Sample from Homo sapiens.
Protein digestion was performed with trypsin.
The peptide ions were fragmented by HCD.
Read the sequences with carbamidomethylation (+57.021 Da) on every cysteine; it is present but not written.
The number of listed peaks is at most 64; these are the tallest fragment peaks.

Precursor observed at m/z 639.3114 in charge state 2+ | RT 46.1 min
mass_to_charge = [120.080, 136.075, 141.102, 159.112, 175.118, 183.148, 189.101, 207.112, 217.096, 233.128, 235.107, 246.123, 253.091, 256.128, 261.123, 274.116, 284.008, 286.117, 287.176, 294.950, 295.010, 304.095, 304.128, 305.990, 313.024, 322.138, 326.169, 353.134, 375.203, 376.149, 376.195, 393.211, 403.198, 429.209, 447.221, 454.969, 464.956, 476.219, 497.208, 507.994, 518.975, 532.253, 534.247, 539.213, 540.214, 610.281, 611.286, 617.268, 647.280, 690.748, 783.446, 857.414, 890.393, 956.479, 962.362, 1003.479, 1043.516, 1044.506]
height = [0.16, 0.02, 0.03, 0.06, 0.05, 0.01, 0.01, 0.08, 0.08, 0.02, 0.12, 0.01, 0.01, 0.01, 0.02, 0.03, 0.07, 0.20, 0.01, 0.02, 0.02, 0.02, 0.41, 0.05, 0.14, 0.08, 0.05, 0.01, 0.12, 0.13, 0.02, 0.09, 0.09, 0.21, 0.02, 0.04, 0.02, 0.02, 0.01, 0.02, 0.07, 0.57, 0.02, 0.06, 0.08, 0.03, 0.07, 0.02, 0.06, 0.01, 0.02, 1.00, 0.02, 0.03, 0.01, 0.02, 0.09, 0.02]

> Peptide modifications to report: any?
Modifications to report: none.

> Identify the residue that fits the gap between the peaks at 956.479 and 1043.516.
With a residue mass of 87.032, serine (S) matches the gap of 87.037.

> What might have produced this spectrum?
  FSSVPLDPMER (high, 99%)

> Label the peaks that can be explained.
| m/z | ion |
|---|---|
| 175.118 | y1 |
| 532.253 | y4 |
| 647.280 | y5 |
| 857.414 | y7 |
| 429.209 | y7++ |
| 956.479 | y8 |
| 1043.516 | y9 |
| 235.107 | b2 |
| 322.138 | b3 |
| 217.096 | b2-H2O |
| 304.128 | b3-H2O |
| 403.198 | b4-H2O |
| 207.112 | a2 |
| 326.169 | internal PLD |
| 120.080 | imm F |

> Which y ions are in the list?
y1, y4, y5, y7, y8 and y9.